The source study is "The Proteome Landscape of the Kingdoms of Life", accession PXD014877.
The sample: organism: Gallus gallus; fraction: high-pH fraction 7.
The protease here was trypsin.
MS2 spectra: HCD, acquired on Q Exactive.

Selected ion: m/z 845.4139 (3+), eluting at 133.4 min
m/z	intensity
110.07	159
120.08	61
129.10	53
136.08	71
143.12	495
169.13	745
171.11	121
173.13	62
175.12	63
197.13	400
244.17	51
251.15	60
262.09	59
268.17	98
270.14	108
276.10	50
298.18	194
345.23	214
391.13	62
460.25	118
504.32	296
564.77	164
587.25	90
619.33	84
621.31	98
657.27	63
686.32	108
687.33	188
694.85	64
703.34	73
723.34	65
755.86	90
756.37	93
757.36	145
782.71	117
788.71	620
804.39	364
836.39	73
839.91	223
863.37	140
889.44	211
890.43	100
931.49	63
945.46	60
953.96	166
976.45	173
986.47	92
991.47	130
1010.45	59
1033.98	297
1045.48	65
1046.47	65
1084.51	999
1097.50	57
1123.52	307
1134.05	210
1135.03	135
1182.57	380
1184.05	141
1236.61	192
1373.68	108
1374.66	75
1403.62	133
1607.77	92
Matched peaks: y_1 175.12 | y_3 345.23 | y_4 460.25 | y_6 703.34 | y_7 863.37 | y_8 976.45 | y_9 1123.52 | y_10 1236.61 | y_11 1373.68 | y_11(2+) 687.33 | y_12(2+) 755.86 | y_13 1607.77 | y_13(2+) 804.39 | y_14(2+) 839.91 | y_15(2+) 889.44 | y_16(2+) 953.96 | y_17(2+) 1033.98 | y_18(2+) 1084.51 | y_19(2+) 1134.05 | y_20(2+) 1182.57 | y_20(3+) 788.71 | b_2 171.11 | b_3 268.17 | b_7 757.36 | y_6-NH3 686.32 | y_16-NH3(2+) 945.46 | a_2 143.12 | PV-CO internal 169.13 | PV internal 197.13 | HL internal 251.15 | TC(cam) internal 262.09 | PVT internal 298.18 | TC(cam)E internal 391.13 | PVTC(cam)E internal 587.25 | imm. H 110.07 | imm. F 120.08 | y_12(2+) iso1 756.37
Sequences that fit: {"GIPVTC(cam)EVAPHHLFLC(cam)QDDLGR": 0.99}
Molecular formula: C110H172N32O33S2
Error: -0.3 ppm
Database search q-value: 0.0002
Protein match: Multifunctional protein CAD (CAD, A0A8V0Y085)
Location: 1731-1752
Measured neutral mass: 2533.220 Da
Stretches of unproven order: G1-I2, Q17-D18, L20-G21